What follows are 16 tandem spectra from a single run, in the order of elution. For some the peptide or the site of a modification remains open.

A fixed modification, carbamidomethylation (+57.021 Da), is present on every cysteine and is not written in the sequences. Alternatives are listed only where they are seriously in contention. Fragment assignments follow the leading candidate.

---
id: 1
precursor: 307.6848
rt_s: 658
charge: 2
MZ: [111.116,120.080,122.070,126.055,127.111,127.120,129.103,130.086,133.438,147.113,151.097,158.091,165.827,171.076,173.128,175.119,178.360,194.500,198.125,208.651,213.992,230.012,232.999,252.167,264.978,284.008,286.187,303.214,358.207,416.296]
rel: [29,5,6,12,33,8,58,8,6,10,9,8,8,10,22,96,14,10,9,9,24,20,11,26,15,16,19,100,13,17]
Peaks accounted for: no ion series assigned
Candidate peptides: no peptide assigned

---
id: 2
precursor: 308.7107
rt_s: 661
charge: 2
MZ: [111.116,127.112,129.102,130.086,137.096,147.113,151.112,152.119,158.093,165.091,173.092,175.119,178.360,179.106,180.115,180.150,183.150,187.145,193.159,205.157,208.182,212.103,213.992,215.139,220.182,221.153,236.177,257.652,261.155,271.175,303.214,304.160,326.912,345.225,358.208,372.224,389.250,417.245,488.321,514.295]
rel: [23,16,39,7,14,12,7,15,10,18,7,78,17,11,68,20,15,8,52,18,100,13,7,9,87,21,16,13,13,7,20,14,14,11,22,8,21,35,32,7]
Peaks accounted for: no ion series assigned
Candidate peptides: no peptide assigned

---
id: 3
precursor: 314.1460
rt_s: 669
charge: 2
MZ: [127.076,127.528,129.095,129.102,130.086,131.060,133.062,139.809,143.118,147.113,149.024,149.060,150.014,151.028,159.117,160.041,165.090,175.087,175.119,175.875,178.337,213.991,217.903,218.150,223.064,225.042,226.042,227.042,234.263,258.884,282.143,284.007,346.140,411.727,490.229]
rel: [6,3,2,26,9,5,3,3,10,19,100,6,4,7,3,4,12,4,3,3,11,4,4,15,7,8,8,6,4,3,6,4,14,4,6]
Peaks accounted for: no ion series assigned
Candidate peptides: unassigned

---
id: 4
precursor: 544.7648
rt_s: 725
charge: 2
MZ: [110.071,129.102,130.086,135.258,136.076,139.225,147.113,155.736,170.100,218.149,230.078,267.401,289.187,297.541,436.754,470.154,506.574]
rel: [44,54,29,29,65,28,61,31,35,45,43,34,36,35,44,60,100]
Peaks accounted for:
147.113,y1 +K
218.149,y2 +A
289.187,y3 +A
129.102,y1-18
130.086,y1-17
470.154,b4-18
Candidate peptides:
1. EENDAQLAAK (80%)

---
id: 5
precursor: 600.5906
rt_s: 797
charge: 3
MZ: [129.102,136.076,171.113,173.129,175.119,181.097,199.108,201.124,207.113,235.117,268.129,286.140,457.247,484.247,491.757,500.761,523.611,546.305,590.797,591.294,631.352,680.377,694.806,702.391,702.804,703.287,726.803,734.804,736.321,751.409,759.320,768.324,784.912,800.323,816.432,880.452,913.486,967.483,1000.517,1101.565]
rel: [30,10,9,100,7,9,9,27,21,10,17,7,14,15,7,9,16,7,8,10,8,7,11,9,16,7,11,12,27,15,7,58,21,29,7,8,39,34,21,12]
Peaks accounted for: no ion series assigned
Candidate peptides: no confident match

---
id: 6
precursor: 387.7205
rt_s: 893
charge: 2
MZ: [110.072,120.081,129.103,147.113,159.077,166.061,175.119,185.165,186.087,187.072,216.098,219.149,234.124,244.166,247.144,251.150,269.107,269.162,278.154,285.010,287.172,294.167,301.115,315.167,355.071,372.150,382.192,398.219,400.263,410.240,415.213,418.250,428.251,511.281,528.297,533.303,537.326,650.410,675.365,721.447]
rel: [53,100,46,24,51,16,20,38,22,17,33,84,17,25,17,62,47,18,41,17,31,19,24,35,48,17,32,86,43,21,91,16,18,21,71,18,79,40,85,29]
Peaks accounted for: no ion series assigned
Candidate peptides: unassigned

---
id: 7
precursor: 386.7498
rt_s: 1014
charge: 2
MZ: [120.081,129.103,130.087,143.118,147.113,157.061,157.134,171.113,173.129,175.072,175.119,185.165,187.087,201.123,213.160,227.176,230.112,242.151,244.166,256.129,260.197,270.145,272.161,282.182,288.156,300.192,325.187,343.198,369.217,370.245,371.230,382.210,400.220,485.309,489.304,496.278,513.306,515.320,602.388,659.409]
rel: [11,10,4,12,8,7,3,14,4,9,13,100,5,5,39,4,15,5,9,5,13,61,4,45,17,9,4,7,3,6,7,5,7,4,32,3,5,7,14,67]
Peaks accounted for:
147.113,y1 +K
260.197,y2 +L
489.304,y4 +TQ
602.388,y5 +I
659.409,y6 +G
171.113,b2 +LG
513.306,b5 +ITQ
129.103,y1-18
130.087,y1-17
370.245,y3-18
371.230,y3-17
496.278,b5-17
143.118,a2
485.309,a5
272.161,int GIT
325.187,int ITQ-18
343.198,int ITQ
400.220,int GITQ
Candidate peptides:
1. LGITQLK (90%)
Modified residues: none

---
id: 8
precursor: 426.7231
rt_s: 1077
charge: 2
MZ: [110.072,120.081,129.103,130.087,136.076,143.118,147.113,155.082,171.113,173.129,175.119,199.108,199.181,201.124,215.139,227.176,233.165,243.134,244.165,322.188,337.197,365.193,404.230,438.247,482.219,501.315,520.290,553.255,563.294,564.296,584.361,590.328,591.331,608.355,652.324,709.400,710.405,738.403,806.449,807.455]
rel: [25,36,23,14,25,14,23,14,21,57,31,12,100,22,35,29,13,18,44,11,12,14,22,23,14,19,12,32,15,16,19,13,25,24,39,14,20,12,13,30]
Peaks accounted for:
175.119,y1 +R
482.219,y3 +FC
553.255,y4 +A
652.324,y5 +V
201.124,b2 +SL
173.129,a2
120.081,imm(F)
Candidate peptides:
1. SLVAFCR (70%)
Further peaks fit a co-eluting peptide: LIIEPTGLGHPK, 3+, precursor 425.59. Ions: y1 147.113, b2 227.176, y2 244.165, y4 438.247, y6 608.355, y7 709.400, y8 806.449

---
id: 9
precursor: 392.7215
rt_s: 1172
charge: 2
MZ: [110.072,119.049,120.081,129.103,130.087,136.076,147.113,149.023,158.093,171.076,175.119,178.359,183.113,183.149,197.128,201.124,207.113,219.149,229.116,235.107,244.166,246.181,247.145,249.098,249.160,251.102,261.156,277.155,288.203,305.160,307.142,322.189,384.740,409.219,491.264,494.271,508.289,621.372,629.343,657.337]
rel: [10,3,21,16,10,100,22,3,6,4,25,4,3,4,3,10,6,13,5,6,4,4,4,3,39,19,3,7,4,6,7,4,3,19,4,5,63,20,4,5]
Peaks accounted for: no ion series assigned
Candidate peptides: no peptide assigned

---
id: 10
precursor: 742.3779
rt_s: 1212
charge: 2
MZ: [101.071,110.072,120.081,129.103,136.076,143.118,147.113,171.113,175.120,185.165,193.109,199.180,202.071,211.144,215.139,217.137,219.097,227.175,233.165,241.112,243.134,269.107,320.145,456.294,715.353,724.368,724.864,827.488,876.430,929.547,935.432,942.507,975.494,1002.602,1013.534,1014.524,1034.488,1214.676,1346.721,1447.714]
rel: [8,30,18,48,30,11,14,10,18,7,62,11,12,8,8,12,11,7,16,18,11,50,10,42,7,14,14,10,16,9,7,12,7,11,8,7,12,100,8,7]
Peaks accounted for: no ion series assigned
Candidate peptides: unassigned

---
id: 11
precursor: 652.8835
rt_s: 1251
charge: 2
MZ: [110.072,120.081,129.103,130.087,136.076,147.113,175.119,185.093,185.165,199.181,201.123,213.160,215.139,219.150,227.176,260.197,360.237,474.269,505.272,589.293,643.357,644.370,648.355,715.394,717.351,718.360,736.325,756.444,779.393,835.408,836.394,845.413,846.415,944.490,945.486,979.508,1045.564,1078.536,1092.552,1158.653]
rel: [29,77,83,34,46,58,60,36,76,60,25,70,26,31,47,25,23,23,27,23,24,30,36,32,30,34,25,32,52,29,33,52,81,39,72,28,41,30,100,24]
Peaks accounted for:
147.113,y1 +K
260.197,y2 +L
643.357,b5
756.444,b6 +L
1045.564,b9 +STT
1158.653,b10 +L
129.103,y1-18
130.087,y1-17
644.370,precursor-17(2+)
120.081,imm(F)
Candidate peptides:
1. RFEPLLSTTLK (75%)

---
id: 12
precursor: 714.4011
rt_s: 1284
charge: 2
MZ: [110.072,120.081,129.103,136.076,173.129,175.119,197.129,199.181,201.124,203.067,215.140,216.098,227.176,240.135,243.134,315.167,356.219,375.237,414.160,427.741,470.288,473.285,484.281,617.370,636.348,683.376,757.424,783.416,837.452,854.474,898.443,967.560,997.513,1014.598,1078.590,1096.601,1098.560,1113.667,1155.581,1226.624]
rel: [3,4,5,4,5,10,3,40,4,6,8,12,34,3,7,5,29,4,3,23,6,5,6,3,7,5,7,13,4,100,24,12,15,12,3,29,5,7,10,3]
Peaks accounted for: no ion series assigned
Candidate peptides: no reliable match
Several fragments fit a peptide of similar m/z: SDAGTVDFYGQLR, 2+, precursor 714.85. Ions: y1 175.119, b2 203.067, y4 473.285, y5 636.348, y6 783.416, y7 898.443, y8 997.513, y9 1098.560, y10 1155.581, y11 1226.624

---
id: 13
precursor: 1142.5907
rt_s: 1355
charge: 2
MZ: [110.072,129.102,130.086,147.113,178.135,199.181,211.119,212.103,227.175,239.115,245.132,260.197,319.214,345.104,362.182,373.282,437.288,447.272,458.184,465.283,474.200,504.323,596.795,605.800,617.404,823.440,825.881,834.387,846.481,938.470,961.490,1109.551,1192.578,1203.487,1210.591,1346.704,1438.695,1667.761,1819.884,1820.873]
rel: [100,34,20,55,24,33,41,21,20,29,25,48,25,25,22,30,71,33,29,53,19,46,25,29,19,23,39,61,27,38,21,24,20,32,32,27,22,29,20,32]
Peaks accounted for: no ion series assigned
Candidate peptides: unassigned
Several fragments fit a peptide of similar m/z: IITHPNFNGNTLDNDIMLIK, 2+, precursor 1142.10. Ions: y1 147.113, b2 227.175, y2 260.197, y3 373.282, b4 465.283, y4 504.323, y5 617.404, y7 846.481, y12 1346.704

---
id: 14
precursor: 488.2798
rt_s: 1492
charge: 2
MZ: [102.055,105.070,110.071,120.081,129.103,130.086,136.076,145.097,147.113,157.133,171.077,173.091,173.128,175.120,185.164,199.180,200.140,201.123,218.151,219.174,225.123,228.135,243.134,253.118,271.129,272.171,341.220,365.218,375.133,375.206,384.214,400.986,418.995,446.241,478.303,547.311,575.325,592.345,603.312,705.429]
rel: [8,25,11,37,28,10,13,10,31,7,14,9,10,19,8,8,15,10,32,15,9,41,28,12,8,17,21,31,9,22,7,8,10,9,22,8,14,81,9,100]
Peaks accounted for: no ion series assigned
Candidate peptides: no reliable match

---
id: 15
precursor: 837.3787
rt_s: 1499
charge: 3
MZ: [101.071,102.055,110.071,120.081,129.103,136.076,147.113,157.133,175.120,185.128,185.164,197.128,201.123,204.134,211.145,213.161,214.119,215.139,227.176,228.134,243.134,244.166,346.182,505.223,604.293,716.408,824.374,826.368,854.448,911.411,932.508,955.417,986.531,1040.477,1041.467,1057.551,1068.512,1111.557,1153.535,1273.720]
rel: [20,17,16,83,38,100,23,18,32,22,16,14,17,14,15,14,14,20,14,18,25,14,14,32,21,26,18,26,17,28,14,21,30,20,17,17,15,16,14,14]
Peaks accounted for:
175.120,y1 +R
346.182,y3 +NG
826.368,y7
955.417,y8 +E
1068.512,y9 +I
101.071,a1
102.055,imm(E)
136.076,imm(Y)
Candidate peptides:
1. QYDLENSSSYALAIETTYDNGR (60%)

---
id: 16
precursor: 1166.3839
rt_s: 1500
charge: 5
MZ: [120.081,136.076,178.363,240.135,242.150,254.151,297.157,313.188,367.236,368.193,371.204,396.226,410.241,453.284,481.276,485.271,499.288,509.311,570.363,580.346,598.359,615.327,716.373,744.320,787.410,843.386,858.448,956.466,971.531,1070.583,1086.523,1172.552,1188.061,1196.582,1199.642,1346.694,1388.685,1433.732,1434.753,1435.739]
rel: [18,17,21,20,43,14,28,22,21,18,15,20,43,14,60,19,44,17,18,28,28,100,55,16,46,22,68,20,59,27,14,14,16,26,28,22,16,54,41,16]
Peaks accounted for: no ion series assigned
Candidate peptides: unknown

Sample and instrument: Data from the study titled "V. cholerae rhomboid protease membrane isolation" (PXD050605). Sample source (organism): Vibrio cholerae O1 biovar El Tor str. N16961. Sample details: strain: N16961; material: membrane fraction; fraction: gel band 10. Peptides were produced with trypsin as the protease. Data acquired on Orbitrap Fusion Lumos.